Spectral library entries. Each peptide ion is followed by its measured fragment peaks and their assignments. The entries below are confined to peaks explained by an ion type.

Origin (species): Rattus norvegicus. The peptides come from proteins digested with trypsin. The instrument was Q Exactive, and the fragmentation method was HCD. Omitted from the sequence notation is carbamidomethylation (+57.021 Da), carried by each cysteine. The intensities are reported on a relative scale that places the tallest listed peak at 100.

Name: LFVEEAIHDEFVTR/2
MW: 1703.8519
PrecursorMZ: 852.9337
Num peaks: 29
175.119 16 y1
229.118 16 internal-VE
233.165 57 a2
247.144 7 internal-FV
261.160 80 b2
276.167 8 y2
330.129 8 internal-EEA
358.162 15 internal-VEE
360.229 16 b3
376.187 8 internal-FVE
429.198 10 internal-VEEA
452.222 9 y7^2+
489.274 8 b4
522.302 12 y4
608.801 6 y10^2+
618.316 8 b5
651.347 28 y5
664.321 6 y11-H2O^2+
673.320 11 y11^2+
689.350 18 b6
722.858 22 y12^2+
766.372 38 y6
796.392 13 y13^2+
903.431 100 y7
1016.514 47 y8
1087.552 46 y9
1216.594 37 y10
1345.643 43 y11
1444.704 27 y12
Match probability: 0.99

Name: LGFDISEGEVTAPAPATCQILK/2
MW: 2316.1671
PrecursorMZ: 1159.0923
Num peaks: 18
320.125 6 internal-GFD
433.208 23 b4
518.298 10 a5
546.290 6 b5
671.316 5 internal-PATCQI
930.511 37 y8
948.432 8 b9
1001.540 5 y9
1047.497 8 b10
1098.596 100 y10
1169.633 31 y11
1201.576 5 b12-H2O
1270.682 48 y12
1369.747 21 y13
1498.796 6 y14
1555.810 24 y15
1684.853 8 y16
1771.891 19 y17
Match probability: 0.99

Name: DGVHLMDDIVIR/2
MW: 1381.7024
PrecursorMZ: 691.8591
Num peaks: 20
158.093 12 y1-NH3
175.119 63 y1
185.165 14 internal-IV-CO
213.162 7 internal-IV
223.156 22 internal-HL-CO
245.133 6 internal-LM
251.151 26 internal-HL
288.204 13 y2
294.156 8 internal-GVH
381.188 14 a4
409.183 50 b4
494.272 6 a5
500.355 25 y4
522.271 12 b5
556.303 30 y9^2+
615.379 15 y5
730.409 19 y6
861.450 100 y7
974.533 92 y8
1111.599 13 y9
Match probability: 0.99

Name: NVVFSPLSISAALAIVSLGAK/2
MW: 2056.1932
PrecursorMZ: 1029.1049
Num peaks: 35
147.113 4 y1
183.150 9 internal-PL-CO
186.124 63 a2
211.144 7 internal-PL
214.119 100 b2
219.150 4 internal-VF-CO
235.108 5 internal-FS
247.144 7 internal-VF
275.171 9 y3
280.166 8 internal-SPL-H2O
285.192 7 a3
295.177 4 b3-H2O
296.158 4 b3-NH3
298.177 8 internal-SPL
313.187 75 b3
334.176 10 internal-VFS
443.232 3 b4-NH3
460.256 10 b4
475.288 15 y5
519.294 4 a5
530.263 4 b5-NH3
547.289 10 b5
574.359 13 y6
687.440 10 y7
758.479 14 y8
871.563 9 y9
942.605 14 y10
1013.633 12 y11
1100.667 41 y12
1213.746 16 y13
1300.783 24 y14
1510.923 64 y16
1597.951 24 y17
1745.020 22 y18
1844.097 4 y19
Match probability: 0.99

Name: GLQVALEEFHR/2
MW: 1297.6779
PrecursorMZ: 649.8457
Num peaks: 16
143.118 39 a2
171.112 42 b2
175.119 55 y1
242.152 11 internal-LQ
299.171 60 b3
398.242 8 b4
459.248 13 y3
469.279 8 b5
556.281 8 y9-NH3^2+
588.291 18 y4
717.331 36 y5
812.399 22 y6-H2O
830.412 49 y6
901.455 100 y7
1000.520 53 y8
1128.563 13 y9
Match probability: 0.99